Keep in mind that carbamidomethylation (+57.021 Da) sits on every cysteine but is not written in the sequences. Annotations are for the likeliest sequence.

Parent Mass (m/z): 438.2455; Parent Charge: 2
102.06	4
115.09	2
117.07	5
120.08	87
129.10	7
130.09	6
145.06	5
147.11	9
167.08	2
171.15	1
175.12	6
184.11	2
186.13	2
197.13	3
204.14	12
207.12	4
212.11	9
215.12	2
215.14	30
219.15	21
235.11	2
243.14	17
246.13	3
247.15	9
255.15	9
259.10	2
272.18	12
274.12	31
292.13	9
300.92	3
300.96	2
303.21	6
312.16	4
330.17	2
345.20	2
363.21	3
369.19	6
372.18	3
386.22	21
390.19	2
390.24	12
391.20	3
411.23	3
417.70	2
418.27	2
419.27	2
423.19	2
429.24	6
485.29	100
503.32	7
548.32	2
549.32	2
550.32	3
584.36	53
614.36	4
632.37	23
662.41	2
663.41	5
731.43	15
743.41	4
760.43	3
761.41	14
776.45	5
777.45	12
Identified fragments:
* 175.12 = y1 +R
* 272.18 = y2 +P
* 386.22 = y3 +N
* 485.29 = y4 +V
* 584.36 = y5 +V
* 731.43 = y6 +F
* 145.06 = b2 +GS
* 292.13 = b3 +F
* 391.20 = b4 +V
* 255.15 = y2-NH3
* 369.19 = y3-NH3
* 274.12 = b3-H2O
* 117.07 = a2
* 363.21 = a4
* 429.24 = parent-H2O^2
* 184.11 = internal NP-CO
* 207.12 = internal SF-CO
* 212.11 = internal NP
* 219.15 = internal FV-CO
* 235.11 = internal SF
* 247.15 = internal FV
* 120.08 = F immonium
Peptide: GSFVVNPR 0.99
Modifications: none
Theoretical neutral mass: 874.4661 Da
Precursor error: +11.8 ppm
Explained intensity: 64%
Cleavages seen: 6 of 7
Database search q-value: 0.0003
Protein: Alkyl hydroperoxide reductase C (ahpC, A0A2R8A3S0)
Protein positions: 121-128
Organism: Carnobacterium divergens
Precursor neutral mass: 874.476 Da
Another precursor seems to contribute: LEEISVGK (2+), giving y1 147.11, y2 204.14, b2 243.14, y3 303.21, b3 372.18, y4 390.24, y5 503.32, y6 632.37, y7 761.41

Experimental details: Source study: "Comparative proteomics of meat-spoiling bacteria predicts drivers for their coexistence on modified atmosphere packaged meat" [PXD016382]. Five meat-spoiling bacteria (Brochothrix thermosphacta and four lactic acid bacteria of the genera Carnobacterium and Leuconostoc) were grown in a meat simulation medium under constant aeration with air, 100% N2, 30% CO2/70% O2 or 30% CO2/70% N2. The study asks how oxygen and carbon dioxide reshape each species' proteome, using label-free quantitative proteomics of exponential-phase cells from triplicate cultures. Sample conditions: material: bacterial cells; medium: meat simulation medium; time: exponential growth phase. Proteolytic enzyme: trypsin. Spectra were recorded on Q Exactive HF-X using HCD fragmentation.